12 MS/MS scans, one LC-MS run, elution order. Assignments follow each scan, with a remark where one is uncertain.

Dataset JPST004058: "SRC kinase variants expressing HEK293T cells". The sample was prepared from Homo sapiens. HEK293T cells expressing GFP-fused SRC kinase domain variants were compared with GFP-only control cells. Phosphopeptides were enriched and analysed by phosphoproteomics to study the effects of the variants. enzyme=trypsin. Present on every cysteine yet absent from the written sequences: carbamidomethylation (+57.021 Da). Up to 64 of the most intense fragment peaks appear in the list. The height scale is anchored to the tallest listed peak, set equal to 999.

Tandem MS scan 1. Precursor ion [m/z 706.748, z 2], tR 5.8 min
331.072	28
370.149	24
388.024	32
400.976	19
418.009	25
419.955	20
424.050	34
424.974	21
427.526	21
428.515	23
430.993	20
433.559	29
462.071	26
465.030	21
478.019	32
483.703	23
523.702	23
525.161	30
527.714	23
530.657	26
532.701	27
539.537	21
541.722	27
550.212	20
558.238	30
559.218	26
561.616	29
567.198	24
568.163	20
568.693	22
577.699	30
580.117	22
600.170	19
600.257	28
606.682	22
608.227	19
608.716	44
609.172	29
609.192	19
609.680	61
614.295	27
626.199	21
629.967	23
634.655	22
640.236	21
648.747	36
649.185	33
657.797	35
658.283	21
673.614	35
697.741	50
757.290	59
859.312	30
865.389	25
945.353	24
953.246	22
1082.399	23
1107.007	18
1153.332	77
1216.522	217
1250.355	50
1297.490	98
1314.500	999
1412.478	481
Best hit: YS(ph)HSGSSS(ph)PDTK
P(correct): 0.30
Could also be: YS(ph)HS(ph)GSSSPDTK (0.15); YS(ph)HSGSS(ph)SPDTK (0.10); YS(ph)HSGS(ph)SSPDTK (0.10)
The peaks do not settle the modification site.
Peak identities under the best match: 331.072 (b2), 370.149 (b3-H3PO4), 532.701 (y10-H2O²⁺), 697.741 (prec-H2O²⁺), 945.353 (y9), 953.246 (b8), 1082.399 (y10), 1412.478 (prec)

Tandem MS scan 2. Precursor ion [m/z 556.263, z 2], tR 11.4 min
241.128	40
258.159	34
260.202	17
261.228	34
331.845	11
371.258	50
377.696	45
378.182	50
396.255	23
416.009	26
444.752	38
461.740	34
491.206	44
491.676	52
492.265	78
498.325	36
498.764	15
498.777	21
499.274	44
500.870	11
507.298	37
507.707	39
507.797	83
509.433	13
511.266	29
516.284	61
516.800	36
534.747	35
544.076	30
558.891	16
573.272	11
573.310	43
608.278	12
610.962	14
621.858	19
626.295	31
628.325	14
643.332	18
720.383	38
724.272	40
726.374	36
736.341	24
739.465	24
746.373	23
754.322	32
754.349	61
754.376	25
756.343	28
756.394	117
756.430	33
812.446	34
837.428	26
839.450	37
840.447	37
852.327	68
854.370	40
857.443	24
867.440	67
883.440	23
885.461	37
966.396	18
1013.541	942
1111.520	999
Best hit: TRPSS(ph)DQLK
P(correct): 0.50
Could also be: TRPS(ph)SDQLK (0.40)
The peaks do not settle the modification site.
Protein match: Spartin (SPART, Q8N0X7)
Peak identities under the best match: 241.128 (b2-NH3), 258.159 (b2), 260.202 (y2), 511.266 (b5-H3PO4), 626.295 (b6-H3PO4), 724.272 (b6), 754.349 (b7-H3PO4), 756.394 (y7-H3PO4), 852.327 (b7), 854.370 (y7), 867.440 (b8-H3PO4), 1111.520 (prec)

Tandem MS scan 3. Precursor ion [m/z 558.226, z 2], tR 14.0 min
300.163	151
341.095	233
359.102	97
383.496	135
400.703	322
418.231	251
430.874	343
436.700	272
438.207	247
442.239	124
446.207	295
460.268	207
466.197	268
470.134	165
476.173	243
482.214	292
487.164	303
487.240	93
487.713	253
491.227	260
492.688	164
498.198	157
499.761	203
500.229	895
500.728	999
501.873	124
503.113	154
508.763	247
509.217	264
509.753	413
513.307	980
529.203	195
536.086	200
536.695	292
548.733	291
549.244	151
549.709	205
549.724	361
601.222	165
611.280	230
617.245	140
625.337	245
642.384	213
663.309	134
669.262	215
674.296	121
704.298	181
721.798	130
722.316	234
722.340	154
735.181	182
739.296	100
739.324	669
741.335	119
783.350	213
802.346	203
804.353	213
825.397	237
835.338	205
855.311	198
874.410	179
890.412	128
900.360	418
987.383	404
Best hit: QSCELS(ph)PSK
P(correct): 0.50
Could also be: QSCELSPS(ph)K (0.45)
The peaks do not settle the modification site.
Protein match: Ras GTPase-activating protein 1 (RASA1, P20936)
Peak identities under the best match: 359.102 (b3-NH3), 487.164 (b4-H2O), 498.198 (y4), 513.307 (y5-H3PO4), 549.709 (prec-NH3²⁺), 601.222 (b5-NH3), 611.280 (y5), 722.316 (y6-H2O), 900.360 (y7), 987.383 (y8)

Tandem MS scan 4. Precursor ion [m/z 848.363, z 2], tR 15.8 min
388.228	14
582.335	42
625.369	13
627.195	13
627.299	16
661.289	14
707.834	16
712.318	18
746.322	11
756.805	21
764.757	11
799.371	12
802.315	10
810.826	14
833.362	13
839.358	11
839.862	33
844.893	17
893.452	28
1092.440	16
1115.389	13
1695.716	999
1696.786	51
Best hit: SDATNY(ph)ASHSPPVNR
P(correct): 0.35
Could also be: SDATNYASHS(ph)PPVNR (0.30); S(ph)DATNYASHSPPVNR (0.10); SDATNYAS(ph)HSPPVNR (0.05)
The peaks do not settle the modification site.
Protein match: AMSH-like protease (STAMBPL1, Q96FJ0)
Peak identities under the best match: 388.228 (y3), 582.335 (y5), 661.289 (y11²⁺), 799.371 (prec-H3PO4²⁺), 839.358 (prec-H2O²⁺), 839.862 (prec-NH3²⁺), 893.452 (y8), 1695.716 (prec)

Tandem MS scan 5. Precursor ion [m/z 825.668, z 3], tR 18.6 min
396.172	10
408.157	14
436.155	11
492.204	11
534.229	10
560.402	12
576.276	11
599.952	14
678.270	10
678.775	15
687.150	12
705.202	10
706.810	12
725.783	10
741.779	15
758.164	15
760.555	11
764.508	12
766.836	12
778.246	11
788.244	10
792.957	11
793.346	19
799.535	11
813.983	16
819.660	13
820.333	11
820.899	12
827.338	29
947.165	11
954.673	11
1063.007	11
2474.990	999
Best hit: RTEARS(ph)SDEENGPPSS(ph)PDLDR
P(correct): 0.20
Could also be: RTEARSS(ph)DEENGPPSS(ph)PDLDR (0.15); RT(ph)EARSSDEENGPPSS(ph)PDLDR (0.10)
The peaks do not settle the modification site.
Peak identities under the best match: 492.204 (b8²⁺), 678.270 (b11²⁺), 678.775 (b11²⁺ M+1), 819.660 (prec-H2O³⁺), 2474.990 (prec)

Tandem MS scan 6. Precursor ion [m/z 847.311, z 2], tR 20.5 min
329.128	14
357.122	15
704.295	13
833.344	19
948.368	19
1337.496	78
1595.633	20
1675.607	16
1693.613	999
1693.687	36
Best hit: Y(ph)LMEEDEDAY(ph)KK
P(correct): 0.90
Chemical formula: C67H102N14O31P2S | Calculated monoisotopic mass: 1692.6031 Da | Bonds covered: 4 of 11 | Protein match: Large ribosomal subunit protein uL18 (RPL5, P46777)
Peak identities: 329.128 (a2), 357.122 (b2), 704.295 (y5), 833.344 (y6), 948.368 (y7), 1337.496 (y10), 1693.613 (prec)

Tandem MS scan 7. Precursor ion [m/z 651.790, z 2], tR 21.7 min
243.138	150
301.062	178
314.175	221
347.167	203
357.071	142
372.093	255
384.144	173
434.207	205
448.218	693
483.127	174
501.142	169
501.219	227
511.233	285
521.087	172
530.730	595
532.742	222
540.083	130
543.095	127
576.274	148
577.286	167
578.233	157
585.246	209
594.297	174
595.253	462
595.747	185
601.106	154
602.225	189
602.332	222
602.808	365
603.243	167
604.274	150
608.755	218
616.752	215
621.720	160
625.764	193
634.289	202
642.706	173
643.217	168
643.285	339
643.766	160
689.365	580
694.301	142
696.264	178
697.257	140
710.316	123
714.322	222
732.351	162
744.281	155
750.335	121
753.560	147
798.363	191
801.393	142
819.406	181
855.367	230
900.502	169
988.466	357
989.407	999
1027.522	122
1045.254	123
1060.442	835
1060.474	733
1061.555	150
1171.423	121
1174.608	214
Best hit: IEAGY(ph)IQTGDR
P(correct): 0.99
Chemical formula: C52H84N15O22P | Calculated monoisotopic mass: 1301.5653 Da | Bonds covered: 7 of 10 | Protein match: HBS1-like protein (HBS1L, Q9Y450)
Peak identities: 243.138 (b2), 314.175 (b3), 347.167 (y3), 448.218 (y4), 501.142 (int(EAGY(ph))), 530.730 (y9²⁺), 576.274 (y5), 595.253 (y10²⁺), 602.808 (prec-H3PO4²⁺), 643.285 (prec-NH3²⁺), 689.365 (y6), 855.367 (b7), 989.407 (y8), 1060.442 (y9)

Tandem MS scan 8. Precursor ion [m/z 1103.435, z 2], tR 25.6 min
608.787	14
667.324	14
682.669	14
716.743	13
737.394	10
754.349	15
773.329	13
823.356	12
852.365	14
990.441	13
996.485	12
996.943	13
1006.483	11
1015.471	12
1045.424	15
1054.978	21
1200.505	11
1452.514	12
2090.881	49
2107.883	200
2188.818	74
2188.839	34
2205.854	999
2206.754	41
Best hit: HNSNITSS(ph)PLS(ph)GDENNMTK
P(correct): 0.50
Could also be: HNSNITSS(ph)PLSGDENNMT(ph)K (0.10)
The peaks do not settle the modification site.
Peak identities under the best match: 667.324 (b6), 754.349 (b7), 823.356 (b8-H3PO4), 1200.505 (b11-H3PO4), 1452.514 (y12), 2205.854 (prec)

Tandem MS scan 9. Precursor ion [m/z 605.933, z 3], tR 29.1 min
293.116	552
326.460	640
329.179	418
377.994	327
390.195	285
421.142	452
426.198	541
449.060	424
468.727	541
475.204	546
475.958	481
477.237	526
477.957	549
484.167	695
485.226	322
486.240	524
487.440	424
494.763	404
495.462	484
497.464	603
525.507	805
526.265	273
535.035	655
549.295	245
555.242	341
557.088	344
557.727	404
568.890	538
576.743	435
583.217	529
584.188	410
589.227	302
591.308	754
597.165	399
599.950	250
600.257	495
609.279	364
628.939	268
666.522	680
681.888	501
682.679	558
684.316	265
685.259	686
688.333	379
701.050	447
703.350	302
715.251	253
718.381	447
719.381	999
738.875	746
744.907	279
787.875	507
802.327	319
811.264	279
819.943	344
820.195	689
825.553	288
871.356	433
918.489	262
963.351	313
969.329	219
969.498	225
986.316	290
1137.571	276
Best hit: DGDKS(ph)PMSSLQISNEK
P(correct): 0.60
Could also be: DGDKSPMS(ph)SLQISNEK (0.25)
The peaks do not settle the modification site.
Protein match: Death domain-associated protein 6 (DAXX, Q9UER7)
Peak identities under the best match: 390.195 (y3), 477.237 (y4), 484.167 (b9-H2O²⁺), 600.257 (prec-NH3³⁺), 718.381 (y6), 811.264 (b7), 918.489 (y8)

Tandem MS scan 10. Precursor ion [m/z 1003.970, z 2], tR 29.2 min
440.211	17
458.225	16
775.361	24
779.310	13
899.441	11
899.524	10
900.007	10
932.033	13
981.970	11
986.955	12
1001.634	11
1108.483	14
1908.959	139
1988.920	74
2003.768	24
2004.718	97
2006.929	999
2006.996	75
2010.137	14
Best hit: TPASTPVSGTPQAS(ph)PMIER
P(correct): 0.60
Peak identities: 440.211 (b5-H2O), 458.225 (b5), 775.361 (y14²⁺), 899.441 (b10), 1108.483 (y9), 2006.929 (prec)

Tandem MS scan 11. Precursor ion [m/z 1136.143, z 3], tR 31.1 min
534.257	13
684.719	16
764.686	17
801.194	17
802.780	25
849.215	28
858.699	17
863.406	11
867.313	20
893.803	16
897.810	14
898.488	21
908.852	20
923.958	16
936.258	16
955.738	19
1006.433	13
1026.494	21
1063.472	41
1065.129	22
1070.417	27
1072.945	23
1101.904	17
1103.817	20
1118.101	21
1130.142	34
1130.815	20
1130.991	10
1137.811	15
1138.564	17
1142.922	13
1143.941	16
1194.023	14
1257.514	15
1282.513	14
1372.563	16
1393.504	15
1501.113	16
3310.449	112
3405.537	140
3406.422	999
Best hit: no peptide assigned

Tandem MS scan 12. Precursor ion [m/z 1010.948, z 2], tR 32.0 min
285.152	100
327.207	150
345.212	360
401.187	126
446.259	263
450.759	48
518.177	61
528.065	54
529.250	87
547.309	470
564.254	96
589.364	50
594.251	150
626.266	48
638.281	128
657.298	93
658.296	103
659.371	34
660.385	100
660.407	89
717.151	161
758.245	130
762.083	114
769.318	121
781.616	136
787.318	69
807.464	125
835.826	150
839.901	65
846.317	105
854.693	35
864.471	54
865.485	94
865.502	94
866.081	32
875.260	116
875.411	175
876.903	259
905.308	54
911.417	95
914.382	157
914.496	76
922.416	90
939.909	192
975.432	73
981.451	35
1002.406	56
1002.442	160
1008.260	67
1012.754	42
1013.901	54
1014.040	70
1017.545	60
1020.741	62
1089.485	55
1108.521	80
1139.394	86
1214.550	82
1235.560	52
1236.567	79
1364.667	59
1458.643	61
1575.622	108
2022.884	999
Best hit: AAEAGGAEEQY(ph)GFLTTPTK
P(correct): 0.99
Chemical formula: C85H130N21O34P | Calculated monoisotopic mass: 2019.8827 Da | Bonds covered: 10 of 18 | Protein match: Microtubule-associated protein 1B (MAP1B, P46821)
Peak identities: 327.207 (y3-H2O), 345.212 (y3), 446.259 (y4), 547.309 (y5), 660.385 (y6), 807.464 (y7), 864.471 (y8), 914.382 (b10), 939.909 (y17²⁺), 975.432 (y18²⁺), 1002.442 (prec-NH3²⁺), 1089.485 (y9-H2O), 1139.394 (b11-H2O), 1235.560 (y10), 1236.567 (y10 M+1), 1575.622 (b15)